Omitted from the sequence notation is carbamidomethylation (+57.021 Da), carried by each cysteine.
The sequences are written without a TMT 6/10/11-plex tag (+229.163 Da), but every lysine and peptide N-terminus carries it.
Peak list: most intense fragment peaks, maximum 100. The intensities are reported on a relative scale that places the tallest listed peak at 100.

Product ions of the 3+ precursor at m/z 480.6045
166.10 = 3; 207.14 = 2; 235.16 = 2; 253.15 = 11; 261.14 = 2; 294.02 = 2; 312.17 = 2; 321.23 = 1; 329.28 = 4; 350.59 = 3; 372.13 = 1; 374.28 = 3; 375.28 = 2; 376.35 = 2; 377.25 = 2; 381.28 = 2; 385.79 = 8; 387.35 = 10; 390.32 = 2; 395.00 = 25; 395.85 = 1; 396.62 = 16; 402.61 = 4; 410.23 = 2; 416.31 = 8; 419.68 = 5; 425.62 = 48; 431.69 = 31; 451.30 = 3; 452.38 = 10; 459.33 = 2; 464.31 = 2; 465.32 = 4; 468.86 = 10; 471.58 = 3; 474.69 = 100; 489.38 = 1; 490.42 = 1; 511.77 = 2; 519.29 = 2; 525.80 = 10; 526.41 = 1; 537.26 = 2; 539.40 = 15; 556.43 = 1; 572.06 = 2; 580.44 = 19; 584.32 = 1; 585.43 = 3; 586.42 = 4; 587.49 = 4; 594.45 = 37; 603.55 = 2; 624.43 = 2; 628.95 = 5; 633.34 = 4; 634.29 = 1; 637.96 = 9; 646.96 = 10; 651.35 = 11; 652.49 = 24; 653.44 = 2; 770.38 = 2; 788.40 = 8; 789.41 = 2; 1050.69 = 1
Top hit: VPLLHNFHSF
Conf.: firm
Modified residues: only the fixed ones
Theoretical neutral mass: 1438.7924 Da
Matched intensity: 69%
Bond coverage: 8 of 9
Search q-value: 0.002
Protein match: Squalene synthase (FDFT1, P37268)
Position in protein: 94-103
Measured neutral mass: 1438.792 Da
Peptide ends: one end was not made by the enzyme
Residues the ladder does not order: P2-L3
Peak labels: y1 at 166.10 | y2 at 253.15 | b1 at 329.28 | y6-H2O²⁺ at 385.79 | y6²⁺ at 395.00 | b8³⁺ at 396.62 | b9³⁺ at 425.62 | y7²⁺ at 451.30 | b6²⁺ at 452.38 | precursor-H2O³⁺ at 474.69 | b7²⁺ at 525.80 | b3 at 539.40 | b8-H2O²⁺ at 585.43 | b8²⁺ at 594.45 | b9-H2O²⁺ at 628.95 | y5-H2O at 633.34 | y5-H2O+i at 634.29 | b9²⁺ at 637.96 | y5 at 651.35 | b4 at 652.49 | b4+i at 653.44 | y6-H2O at 770.38 | y6 at 788.40 | y6+i at 789.41 | b7 at 1050.69

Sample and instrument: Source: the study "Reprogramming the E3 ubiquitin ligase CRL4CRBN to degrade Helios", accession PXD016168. The sample comes from Homo sapiens. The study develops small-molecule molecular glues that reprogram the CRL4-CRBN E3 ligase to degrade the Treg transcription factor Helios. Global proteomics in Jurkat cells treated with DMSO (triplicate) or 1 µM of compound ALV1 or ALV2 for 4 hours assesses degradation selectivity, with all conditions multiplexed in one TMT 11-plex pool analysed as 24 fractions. Sample details: run type: fraction series; strain: Jurkat; material: cells; health: T-cell acute lymphoblastic leukemia cell line; time: 4 hours; tmt channels: vehicle (DMSO) x3, ALV1 1 µM, ALV2 1 µM; fraction: 11. Proteins were digested with trypsin. Mass spectrometer Orbitrap Fusion Lumos, fragmentation CID. MS2 resolution: low (0.5 m/z tolerance).